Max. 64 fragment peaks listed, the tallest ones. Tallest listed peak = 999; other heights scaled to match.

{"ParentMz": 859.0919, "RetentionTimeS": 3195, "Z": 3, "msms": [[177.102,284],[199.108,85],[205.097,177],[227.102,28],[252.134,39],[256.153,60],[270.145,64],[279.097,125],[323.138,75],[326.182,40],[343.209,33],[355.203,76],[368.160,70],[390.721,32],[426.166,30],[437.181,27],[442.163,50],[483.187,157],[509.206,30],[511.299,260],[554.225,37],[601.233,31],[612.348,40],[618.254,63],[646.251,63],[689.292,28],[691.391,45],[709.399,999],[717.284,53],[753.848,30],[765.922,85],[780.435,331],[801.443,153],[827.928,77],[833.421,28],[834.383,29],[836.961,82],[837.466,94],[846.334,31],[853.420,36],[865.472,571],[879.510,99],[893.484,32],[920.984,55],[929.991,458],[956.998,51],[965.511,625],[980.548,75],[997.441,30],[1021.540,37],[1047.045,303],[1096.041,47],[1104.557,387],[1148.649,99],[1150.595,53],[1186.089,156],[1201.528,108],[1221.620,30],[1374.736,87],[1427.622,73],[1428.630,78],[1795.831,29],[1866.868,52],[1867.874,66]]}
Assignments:
343.209	y3
511.299	y5
256.153	y5++
612.348	y6
709.399	y7
355.203	y7++
780.435	y8
390.721	y8++
879.510	y9
980.548	y10
1148.649	y12
1374.736	y14
765.922	y15++
801.443	y16++
836.961	y17++
865.472	y18++
929.991	y19++
965.511	y20++
1047.045	y21++
1104.557	y22++
1186.089	y23++
205.097	b2
368.160	b3
483.187	b4
646.251	b5
717.284	b6
846.334	b7
1201.528	b11
1427.622	b13
1795.831	b17
1866.868	b18
326.182	y3-NH3
691.391	y7-H2O
920.984	y19-H2O++
956.998	y20-NH3++
1096.041	y22-NH3++
177.102	a2
618.254	a5
689.292	a6
853.420	prec-NH3+++
199.108	PT internal
227.102	PE internal
252.134	PAT-H2O internal
270.145	PAT internal
279.097	YD internal
426.166	FYD internal
442.163	YDY internal
837.466	y17++ 13C
1428.630	b13 13C
1867.874	b18 13C
Interpretation: GFYDYAEGAARPEPATVAPTPAPAR, probability 99%
Precursor error: +1.4 ppm | Explained intensity: 93% | Measured neutral mass: 2574.254 Da | Residues the ladder does not order: G1-F2, P12-E13, P14-A15, P21-A22, P23-R25

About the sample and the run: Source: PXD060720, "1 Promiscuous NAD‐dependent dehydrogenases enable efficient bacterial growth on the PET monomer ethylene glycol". The sample was taken from Paracoccus denitrificans SD1. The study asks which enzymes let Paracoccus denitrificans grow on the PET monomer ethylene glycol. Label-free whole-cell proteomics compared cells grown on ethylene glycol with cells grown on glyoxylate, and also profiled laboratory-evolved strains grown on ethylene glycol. Cell pellets lysed in detergent with heat and sonication, reduced (TCEP), alkylated (iodoacetamide), SP3 cleanup and tryptic digest, C18 desalting; nanoLC C18 reversed-phase, Orbitrap, data-independent acquisition. Sample details: material: cells. The protease here was trypsin. Spectra from Orbitrap Exploris 480, fragmentation method HCD.